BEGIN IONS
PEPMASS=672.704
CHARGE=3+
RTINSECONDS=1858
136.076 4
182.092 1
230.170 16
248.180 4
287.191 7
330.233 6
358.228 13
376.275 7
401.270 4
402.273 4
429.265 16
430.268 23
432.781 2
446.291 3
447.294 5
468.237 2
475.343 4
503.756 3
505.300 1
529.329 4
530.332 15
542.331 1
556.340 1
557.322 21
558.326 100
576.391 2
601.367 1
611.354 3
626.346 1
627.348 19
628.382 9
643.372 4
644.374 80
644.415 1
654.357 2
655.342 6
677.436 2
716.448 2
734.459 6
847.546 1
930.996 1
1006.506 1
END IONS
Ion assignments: 376.28 = y1+; 475.34 = y2+; 576.39 = y3+; 677.44 = y4+; 734.46 = y5+; 847.55 = y6+; 505.30 = b2+; 468.24 = b6++; 1006.51 = b7+; 503.76 = b7++; 716.45 = y5-H2O+; 136.08 = imm. Y; 230.17 = tag ion
Plausible peptides:
* M[Oxidation]K[TMT6plex]ETAEAYLGTTVK[TMT6plex] (confidence 90%)
Modifications: oxidation on M1, a TMT 6/10/11-plex tag on K2 and a TMT 6/10/11-plex tag on K14
Calculated monoisotopic mass: 2015.1015 Da
Backbone bonds with an ion: 9 of 13
From protein: Heat shock 70 kDa protein cognate 4 (HSP70, B5AMI7)
Position in protein: 127-140
Observed mass: 2015.090 Da
Order not fixed by the main ion series: M1-K2, E3-E6

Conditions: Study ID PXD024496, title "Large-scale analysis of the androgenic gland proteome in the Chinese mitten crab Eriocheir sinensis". The biological source of the sample is Eriocheir sinensis. Sample details: material: androgenic gland. The peptides result from digestion with trypsin. Spectra from Q Exactive HF, fragmentation method HCD.